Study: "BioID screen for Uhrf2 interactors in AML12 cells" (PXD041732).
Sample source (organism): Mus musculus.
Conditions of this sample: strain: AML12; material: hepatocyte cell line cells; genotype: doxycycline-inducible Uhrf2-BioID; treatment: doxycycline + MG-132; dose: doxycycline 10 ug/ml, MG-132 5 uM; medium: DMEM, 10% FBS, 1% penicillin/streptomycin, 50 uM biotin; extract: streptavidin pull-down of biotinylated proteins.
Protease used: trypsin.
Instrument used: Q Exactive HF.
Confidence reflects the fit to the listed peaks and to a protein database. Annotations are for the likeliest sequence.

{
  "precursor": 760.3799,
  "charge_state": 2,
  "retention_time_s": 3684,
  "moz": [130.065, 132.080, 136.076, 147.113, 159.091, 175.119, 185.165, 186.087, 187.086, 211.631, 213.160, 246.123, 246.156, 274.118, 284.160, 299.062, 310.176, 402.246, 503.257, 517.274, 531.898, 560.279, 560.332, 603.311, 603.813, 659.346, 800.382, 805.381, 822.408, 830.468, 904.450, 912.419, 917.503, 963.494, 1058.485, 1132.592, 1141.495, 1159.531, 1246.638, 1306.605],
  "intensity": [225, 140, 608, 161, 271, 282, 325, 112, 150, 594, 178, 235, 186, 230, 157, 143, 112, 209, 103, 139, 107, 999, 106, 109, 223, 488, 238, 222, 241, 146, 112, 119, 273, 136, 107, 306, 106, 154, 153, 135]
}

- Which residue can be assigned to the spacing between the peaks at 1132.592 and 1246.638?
  Taking the difference yields 114.046, in agreement with asparagine (N), residue mass 114.043.

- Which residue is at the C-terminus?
  Arginine (R)

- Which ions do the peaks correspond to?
  immonium W 159.091
y1 175.119
a2 246.123
b2 274.118
y3 402.246
y4 517.274
y7 830.468
y8 917.503
y10 1132.592
y11 1246.638

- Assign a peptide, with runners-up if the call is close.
  SWNSQSSLLDVQR (confidence 0.99)

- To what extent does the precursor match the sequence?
  m/z (calc) = 760.3786; error = +1.7 ppm.

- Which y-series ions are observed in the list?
  y1, y3, y4, y7, y8, y10 and y11.

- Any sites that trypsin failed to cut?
  No, none.